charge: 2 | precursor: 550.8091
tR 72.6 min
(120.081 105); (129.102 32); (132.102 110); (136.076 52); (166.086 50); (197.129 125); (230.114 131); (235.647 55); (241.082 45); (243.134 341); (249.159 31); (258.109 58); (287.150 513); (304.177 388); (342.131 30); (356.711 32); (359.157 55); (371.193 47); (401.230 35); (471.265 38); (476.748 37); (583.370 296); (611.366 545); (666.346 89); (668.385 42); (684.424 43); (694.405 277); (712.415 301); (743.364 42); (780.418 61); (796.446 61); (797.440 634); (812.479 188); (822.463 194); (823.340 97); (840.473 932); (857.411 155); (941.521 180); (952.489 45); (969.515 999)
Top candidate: FRPPITQEI (confidence 99%)
Chemical formula: C51H81N13O14
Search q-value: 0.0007
Species: Homo sapiens
Neutral mass: 1099.604 Da
Residues the ladder does not order: F1-R2, P4-I5
Peak labels: {"120.081": "imm. F", "132.102": "y1", "230.114": "internal TQ", "243.134": "y2-H2O", "258.109": "internal QE", "287.150": "b2-NH3", "304.177": "b2", "356.711": "b6++", "359.157": "internal TQE", "371.193": "y3-H2O", "401.230": "b3", "476.748": "b8-NH3++", "583.370": "a5", "611.366": "b5", "666.346": "internal PPITQE", "684.424": "a6", "694.405": "b6-H2O", "712.415": "b6", "780.418": "y7-NH3", "797.440": "y7", "812.479": "a7", "822.463": "b7-H2O", "840.473": "b7", "941.521": "a8", "952.489": "b8-NH3", "969.515": "b8"}

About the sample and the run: This one is from Homo sapiens. Sample details: material: primary tumor tissue (colon); clinical group: colorectal adenocarcinoma; extract: HLA class I peptides (W6/32 immunoprecipitation). The peptides went into the measurement without being digested by a protease. Run on Orbitrap Ascend.